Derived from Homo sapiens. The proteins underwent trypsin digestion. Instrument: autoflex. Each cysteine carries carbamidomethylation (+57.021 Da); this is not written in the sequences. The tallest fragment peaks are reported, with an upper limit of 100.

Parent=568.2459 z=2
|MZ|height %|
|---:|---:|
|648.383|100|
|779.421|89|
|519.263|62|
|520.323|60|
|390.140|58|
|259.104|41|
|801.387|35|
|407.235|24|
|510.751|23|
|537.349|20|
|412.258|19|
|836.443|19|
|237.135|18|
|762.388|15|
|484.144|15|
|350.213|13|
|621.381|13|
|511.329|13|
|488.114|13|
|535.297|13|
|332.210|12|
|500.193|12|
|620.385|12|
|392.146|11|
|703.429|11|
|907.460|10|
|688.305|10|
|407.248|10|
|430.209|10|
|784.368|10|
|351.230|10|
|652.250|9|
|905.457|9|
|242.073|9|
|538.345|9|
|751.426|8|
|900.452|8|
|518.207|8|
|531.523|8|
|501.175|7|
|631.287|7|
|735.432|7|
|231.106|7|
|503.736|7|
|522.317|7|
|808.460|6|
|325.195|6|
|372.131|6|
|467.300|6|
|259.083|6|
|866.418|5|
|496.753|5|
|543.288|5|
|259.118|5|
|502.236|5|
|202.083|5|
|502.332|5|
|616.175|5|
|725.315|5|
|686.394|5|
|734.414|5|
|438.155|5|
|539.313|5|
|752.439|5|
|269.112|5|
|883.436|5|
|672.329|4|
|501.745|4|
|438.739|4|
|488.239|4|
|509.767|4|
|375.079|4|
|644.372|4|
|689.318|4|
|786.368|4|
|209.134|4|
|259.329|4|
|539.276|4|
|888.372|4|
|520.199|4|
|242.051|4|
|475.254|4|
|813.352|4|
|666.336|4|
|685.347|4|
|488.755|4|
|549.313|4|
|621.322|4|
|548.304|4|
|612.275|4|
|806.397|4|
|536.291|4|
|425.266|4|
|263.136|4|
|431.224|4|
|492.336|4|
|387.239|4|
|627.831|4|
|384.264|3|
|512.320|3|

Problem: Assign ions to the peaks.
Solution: 648.383 is b6 | 779.421 is b7 | 519.263 is precursor-98^2 | 520.323 is b5 | 390.140 is y4-98 | 259.104 is y3-98 | 801.387 is y8-98 | 407.235 is b4 | 836.443 is b8 | 237.135 is b2 | 762.388 is b7-17 | 350.213 is b3 | 488.114 is y4 | 332.210 is b3-18 | 620.385 is a6 | 688.305 is y7-98 | 430.209 is internal-GLQM | 905.457 is b9-98 | 751.426 is a7 | 900.452 is y9-98 | 518.207 is y5-98 | 631.287 is y6-98 | 202.083 is y2-98 | 616.175 is y5

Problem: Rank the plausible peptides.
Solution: HVIGLQMGS(+79.97)N
Confidence in the match: 0.99
Alternatives: none

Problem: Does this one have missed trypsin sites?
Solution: No site was missed.